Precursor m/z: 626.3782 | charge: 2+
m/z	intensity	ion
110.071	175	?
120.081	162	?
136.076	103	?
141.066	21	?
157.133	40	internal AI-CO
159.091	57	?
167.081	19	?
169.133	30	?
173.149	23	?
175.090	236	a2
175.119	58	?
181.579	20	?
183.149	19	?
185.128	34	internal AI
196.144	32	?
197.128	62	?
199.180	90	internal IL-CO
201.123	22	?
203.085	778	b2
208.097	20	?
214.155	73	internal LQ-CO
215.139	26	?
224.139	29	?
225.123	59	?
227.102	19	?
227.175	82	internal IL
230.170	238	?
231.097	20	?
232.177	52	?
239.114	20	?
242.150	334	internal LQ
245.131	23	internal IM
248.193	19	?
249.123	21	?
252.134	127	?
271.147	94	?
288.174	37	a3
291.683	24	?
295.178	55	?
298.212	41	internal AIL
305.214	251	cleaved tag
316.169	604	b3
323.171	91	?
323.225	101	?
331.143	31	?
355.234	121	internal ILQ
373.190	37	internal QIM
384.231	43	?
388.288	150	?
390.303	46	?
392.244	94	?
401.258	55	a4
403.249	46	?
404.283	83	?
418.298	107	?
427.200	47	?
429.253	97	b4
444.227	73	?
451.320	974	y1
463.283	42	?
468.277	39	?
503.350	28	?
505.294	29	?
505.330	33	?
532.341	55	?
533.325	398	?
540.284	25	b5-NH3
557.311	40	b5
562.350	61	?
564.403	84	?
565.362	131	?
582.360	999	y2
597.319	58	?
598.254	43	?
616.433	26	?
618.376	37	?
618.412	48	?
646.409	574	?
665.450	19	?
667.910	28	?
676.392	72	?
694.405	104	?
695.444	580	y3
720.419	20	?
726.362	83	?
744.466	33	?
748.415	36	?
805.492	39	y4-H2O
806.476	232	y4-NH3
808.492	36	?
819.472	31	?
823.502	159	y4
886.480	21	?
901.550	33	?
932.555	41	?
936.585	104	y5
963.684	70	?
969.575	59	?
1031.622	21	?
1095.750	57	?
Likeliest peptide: MAILQIMK(tmtpro) (confidence 99%)
Bond coverage: 6 of 7
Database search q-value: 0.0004
Taxon: Mus musculus
Measured neutral mass: 1250.742 Da
Order taken from the database: M1-A2

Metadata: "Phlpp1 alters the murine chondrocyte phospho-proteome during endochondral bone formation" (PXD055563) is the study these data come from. Organism(s): Mus musculus. Experimental condition: material: chondrocytes; extract: total protein (unenriched); fraction: 06. Protein cleavage by trypsin. Instrument: Orbitrap Fusion Lumos.